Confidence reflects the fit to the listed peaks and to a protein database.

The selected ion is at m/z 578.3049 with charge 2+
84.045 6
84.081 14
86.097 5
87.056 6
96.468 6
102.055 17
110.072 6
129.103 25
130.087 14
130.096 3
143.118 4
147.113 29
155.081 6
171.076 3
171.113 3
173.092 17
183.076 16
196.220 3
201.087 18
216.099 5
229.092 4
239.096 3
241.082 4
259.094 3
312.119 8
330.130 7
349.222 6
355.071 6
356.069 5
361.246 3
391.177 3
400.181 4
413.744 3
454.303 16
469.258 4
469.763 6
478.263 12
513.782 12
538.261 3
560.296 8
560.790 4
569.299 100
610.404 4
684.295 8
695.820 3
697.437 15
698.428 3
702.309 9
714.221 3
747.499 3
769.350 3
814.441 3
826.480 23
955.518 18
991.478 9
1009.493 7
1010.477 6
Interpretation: EAEESRPPLK (high, 99%)
Modified residues: none | Monoisotopic mass: 1154.5932 Da | Precursor mass error: +1.8 ppm | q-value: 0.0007 | Species: Pristionchus pacificus
Fragment assignments: y(1) (147.113) | y(4) (454.303) | y(5) (610.404) | y(6) (697.437) | y(6)(2+) (349.222) | y(7) (826.480) | y(7)(2+) (413.744) | y(8) (955.518) | y(8)(2+) (478.263) | y(9)(2+) (513.782) | b(2) (201.087) | b(3) (330.130) | b(6) (702.309) | b(7)(2+) (400.181) | b(9) (1009.493) | y(1)-18 (129.103) | y(1)-17 (130.087) | y(8)-18(2+) (469.258) | b(2)-18 (183.076) | b(3)-18 (312.119) | b(6)-18 (684.295) | b(7)-18(2+) (391.177) | b(9)-18 (991.478) | a(1) (102.055) | a(2) (173.092) | parent-18(2+) (569.299) | internal-EE-18 (241.082) | internal-EE (259.094) | imm E-18 (84.045) | imm K-17 (84.081) | imm L/I (86.097)

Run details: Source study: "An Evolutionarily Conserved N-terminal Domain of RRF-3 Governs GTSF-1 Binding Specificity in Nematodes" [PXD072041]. The study's record names Caenorhabditis briggsae and Pristionchus pacificus. Proteolysis: trypsin. Acquisition details: instrument Q Exactive Plus, fragmentation HCD.